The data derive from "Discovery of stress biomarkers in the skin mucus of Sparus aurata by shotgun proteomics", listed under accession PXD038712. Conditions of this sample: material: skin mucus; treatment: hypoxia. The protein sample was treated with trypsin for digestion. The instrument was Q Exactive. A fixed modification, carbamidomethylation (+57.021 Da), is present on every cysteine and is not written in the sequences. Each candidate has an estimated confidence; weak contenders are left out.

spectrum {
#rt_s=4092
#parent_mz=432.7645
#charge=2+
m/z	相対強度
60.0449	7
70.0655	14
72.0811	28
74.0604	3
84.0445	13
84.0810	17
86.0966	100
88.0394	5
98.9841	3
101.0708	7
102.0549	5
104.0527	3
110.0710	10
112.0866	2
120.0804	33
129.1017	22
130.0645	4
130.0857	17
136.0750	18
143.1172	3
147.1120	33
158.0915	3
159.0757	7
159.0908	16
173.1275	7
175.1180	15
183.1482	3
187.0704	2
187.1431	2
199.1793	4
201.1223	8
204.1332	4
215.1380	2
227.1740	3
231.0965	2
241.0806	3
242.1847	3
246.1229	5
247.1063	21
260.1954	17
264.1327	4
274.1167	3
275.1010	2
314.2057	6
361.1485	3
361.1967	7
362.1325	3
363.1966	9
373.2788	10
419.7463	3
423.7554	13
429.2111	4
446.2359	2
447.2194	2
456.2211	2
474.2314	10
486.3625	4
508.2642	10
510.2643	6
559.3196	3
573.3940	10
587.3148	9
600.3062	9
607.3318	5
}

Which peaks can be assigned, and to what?
147.1120 y1 +K, 260.1954 y2 +L, 373.2788 y3 +L, 486.3625 y4 +L, 573.3940 y5 +S, 129.1017 y1-H2O, 130.0857 y1-NH3, 242.1847 y2-H2O, 274.1167 b2-H2O, 275.1010 b2-NH3, 361.1485 b3-H2O, 362.1325 b3-NH3, 474.2314 b4-H2O, 587.3148 b5-H2O, 101.0708 a1, 264.1327 a2, 423.7554 prec-H2O(2+), 173.1275 internal SL-CO, 199.1793 internal LL-CO, 201.1223 internal SL, 227.1740 internal LL, 314.2057 internal SLL, 60.0449 imm S, 84.0445 imm Q-NH3, 84.0810 imm K-NH3, 86.0966 imm L/I, 136.0750 imm Y

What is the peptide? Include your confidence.
QYSLLLK (confidence 0.99)

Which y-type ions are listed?
y1, y2, y3, y4 and y5.

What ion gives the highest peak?
Peak m/z 86.0966 -> imm L/I: the immonium ion of leucine or isoleucine.

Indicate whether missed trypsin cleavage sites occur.
The peptide contains none.

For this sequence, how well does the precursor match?
Theory gives m/z 432.7631; the error is then +3.2 ppm.